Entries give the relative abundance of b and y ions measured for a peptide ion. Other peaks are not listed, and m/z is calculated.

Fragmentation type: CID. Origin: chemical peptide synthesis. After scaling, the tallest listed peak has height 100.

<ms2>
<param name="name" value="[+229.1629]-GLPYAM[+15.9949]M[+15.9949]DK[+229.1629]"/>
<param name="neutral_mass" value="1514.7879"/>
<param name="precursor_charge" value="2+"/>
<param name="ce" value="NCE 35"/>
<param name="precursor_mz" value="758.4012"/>
<productMz>287.1917 376.2757 400.2757 428.7089 491.3027 497.3285 558.7670 615.3090 638.3381 660.3918 731.4290 785.3735 856.4106 878.4644 1019.4739 1025.4998 1116.5267 1140.5267 1229.6107</productMz>
<height>24 100 80 3 7 3 17 6 5 15 13 7 7 5 1 3 72 64 3</height>
<ion>"b1" "y1" "b2" "y5^2+" "y2" "b3" "y7^2+" "y8^2+" "y3" "b4" "b5" "y4" "y5" "b6" "y6" "b7" "y7" "b8" "y8"</ion>
</ms2>

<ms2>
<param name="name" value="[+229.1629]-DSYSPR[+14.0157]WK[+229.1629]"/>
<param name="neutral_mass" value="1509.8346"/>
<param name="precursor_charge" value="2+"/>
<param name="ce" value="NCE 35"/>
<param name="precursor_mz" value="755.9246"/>
<productMz>345.1971 376.2757 415.2659 432.2292 458.7820 475.2507 540.3136 562.3550 568.2903 583.8296 595.2925 682.3245 732.4718 779.3773 829.5246 916.5566 949.4941 1079.6199 1135.5734 1166.6520</productMz>
<height>14 9 5 6 3 6 4 16 8 100 9 16 20 1 11 8 4 6 3 15</height>
<ion>"b1" "y1" "y4^2+" "b2" "y5^2+" "b6^2+" "y6^2+" "y2" "b7^2+" "y7^2+" "b3" "b4" "y3" "b5" "y4" "y5" "b6" "y6" "b7" "y7"</ion>
</ms2>

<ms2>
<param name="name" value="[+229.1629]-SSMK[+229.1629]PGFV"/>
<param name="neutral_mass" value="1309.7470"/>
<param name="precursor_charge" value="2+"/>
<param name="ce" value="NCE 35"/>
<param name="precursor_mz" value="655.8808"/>
<productMz>265.1547 317.2022 322.1761 404.2343 419.2289 446.7700 495.2964 523.8071 535.2748 597.3413 776.4868 892.5327 907.5273 994.5593 1046.6069</productMz>
<height>3 10 2 11 11 100 2 35 12 42 15 28 7 15 1</height>
<ion>"y2" "b1" "y3" "b2" "y4" "b4^2+" "b5^2+" "b6^2+" "b3" "b7^2+" "y5" "b4" "y6" "y7" "b6"</ion>
</ms2>

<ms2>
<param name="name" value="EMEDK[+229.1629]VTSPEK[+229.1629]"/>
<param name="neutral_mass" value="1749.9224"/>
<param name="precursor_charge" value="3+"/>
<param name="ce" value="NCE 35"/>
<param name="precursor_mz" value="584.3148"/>
<productMz>188.6415 261.0904 301.6892 345.2052 376.2757 395.7290 431.7125 445.2632 481.2467 505.3183 531.7706 602.3711 623.8130 681.4056 688.3343 689.4031 745.9269 790.4508 811.4472 862.4178 889.5192 961.4862 1062.5339 1149.5659</productMz>
<height>1 3 45 24 27 5 10 4 37 15 38 100 7 11 11 62 6 50 2 5 4 8 3 7</height>
<ion>"y1^2+" "b2" "y3^2+" "y4^2+" "y1" "y5^2+" "b5^2+" "y6^2+" "b6^2+" "y2" "b7^2+" "y3" "b9^2+" "y8^2+" "b10^2+" "y4" "y9^2+" "y5" "y10^2+" "b5" "y6" "b6" "b7" "b8"</ion>
</ms2>

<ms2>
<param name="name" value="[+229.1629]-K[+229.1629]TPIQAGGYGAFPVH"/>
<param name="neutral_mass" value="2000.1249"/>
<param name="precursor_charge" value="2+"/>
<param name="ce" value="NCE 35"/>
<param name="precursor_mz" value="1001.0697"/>
<productMz>352.1979 499.2664 577.8685 587.4281 606.3793 627.3250 687.9109 688.4758 707.8593 716.4216 751.9402 790.3882 825.4744 847.4097 874.0008 898.6126 904.4312 923.5350 975.4683 1026.6711 1097.7083 1103.5269 1154.7297 1211.7512 1313.6637 1374.8146 1414.7114 1431.8361 1502.8732 1649.9415 1846.0627</productMz>
<height>13 6 2 9 5 10 7 14 1 30 50 2 100 6 7 9 6 74 5 10 7 1 4 4 9 10 5 5 18 47 8</height>
<ion>"y3" "y4" "b7^2+" "b1" "b8^2+" "y6" "b9^2+" "b2" "y14^2+" "b10^2+" "b11^2+" "y7" "b12^2+" "y8" "b13^2+" "b4" "y9" "b14^2+" "y10" "b5" "b6" "y11" "b7" "b8" "y13" "b9" "y14" "b10" "b11" "b12" "b14"</ion>
</ms2>

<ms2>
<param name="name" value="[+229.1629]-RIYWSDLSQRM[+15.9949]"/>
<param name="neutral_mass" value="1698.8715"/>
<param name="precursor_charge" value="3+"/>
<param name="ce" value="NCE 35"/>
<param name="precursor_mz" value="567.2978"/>
<productMz>525.7822 537.2449 582.3242 625.8402 650.3290</productMz>
<height>100 20 10 10 30</height>
<ion>"b6^2+" "y4" "b7^2+" "b8^2+" "y5"</ion>
</ms2>

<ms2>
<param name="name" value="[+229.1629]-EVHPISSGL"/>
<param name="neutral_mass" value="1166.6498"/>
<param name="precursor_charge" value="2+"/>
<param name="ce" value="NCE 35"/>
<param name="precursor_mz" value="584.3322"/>
<productMz>189.1234 276.1554 346.7001 359.2128 363.1874 403.2421 446.7581 458.2812 476.2715 490.2741 518.7849 573.3243 595.3401 692.3929 805.4769 892.5090 979.5410 1036.5625</productMz>
<height>4 4 6 1 13 23 13 1 3 8 49 62 100 2 47 13 1 1</height>
<ion>"y2" "y3" "b4^2+" "b1" "y4" "b5^2+" "b6^2+" "b2" "y5" "b7^2+" "b8^2+" "y6" "b3" "b4" "b5" "b6" "b7" "b8"</ion>
</ms2>

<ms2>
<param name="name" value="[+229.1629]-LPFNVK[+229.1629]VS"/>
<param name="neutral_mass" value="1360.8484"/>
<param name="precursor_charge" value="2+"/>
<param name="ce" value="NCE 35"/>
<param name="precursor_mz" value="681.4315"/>
<productMz>343.2543 440.3070 510.3080 562.3762 579.3760 587.3754 628.9102 661.4446 701.4184 775.4875 800.4868 922.5559 1019.6087</productMz>
<height>49 1 4 10 38 3 25 4 4 6 4 3 100</height>
<ion>"b1" "b2" "y7^2+" "y3" "b6^2+" "b3" "b7^2+" "y4" "b4" "y5" "b5" "y6" "y7"</ion>
</ms2>

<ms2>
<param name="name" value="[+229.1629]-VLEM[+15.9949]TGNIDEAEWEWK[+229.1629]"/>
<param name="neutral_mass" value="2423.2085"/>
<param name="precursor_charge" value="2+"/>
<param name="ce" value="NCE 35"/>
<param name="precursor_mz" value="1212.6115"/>
<productMz>376.2757 442.3227 562.3550 571.3653 691.3976 718.4007 819.4484 876.4698 877.4769 927.4325 990.5128 991.9538 1006.5195 1048.4958 1077.5566 1103.5968 1206.5992 1218.6238 1321.6262 1347.6664 1418.7035 1434.7102 1547.7461 1548.7532 1605.7747 1706.8224 1733.8253 1853.8578 1862.8679 1982.9003</productMz>
<height>30 23 88 73 46 16 14 7 100 15 27 12 34 7 65 44 5 16 80 29 18 29 36 45 42 32 15 15 31 7</height>
<ion>"y1" "b2" "y2" "b3" "y3" "b4" "b5" "b6" "y4" "y13^2+" "b7" "y14^2+" "y5" "y15^2+" "y6" "b8" "y7" "b9" "y8" "b10" "b11" "y9" "b12" "y10" "y11" "y12" "b13" "y13" "b14" "y14"</ion>
</ms2>

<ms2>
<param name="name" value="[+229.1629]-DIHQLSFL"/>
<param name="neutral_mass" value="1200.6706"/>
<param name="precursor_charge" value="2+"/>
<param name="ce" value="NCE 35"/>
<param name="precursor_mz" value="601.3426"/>
<productMz>279.1703 345.1971 362.2030 366.2024 418.7450 458.2812 462.2610 479.2864 535.7952 595.3401 607.3450 723.3987 744.4039 836.4828 857.4880 923.5148</productMz>
<height>8 14 97 3 97 17 100 9 25 5 3 25 3 20 3 6</height>
<ion>"y2" "b1" "b4^2+" "y3" "b5^2+" "b2" "b6^2+" "y4" "b7^2+" "b3" "y5" "b4" "y6" "b5" "y7" "b6"</ion>
</ms2>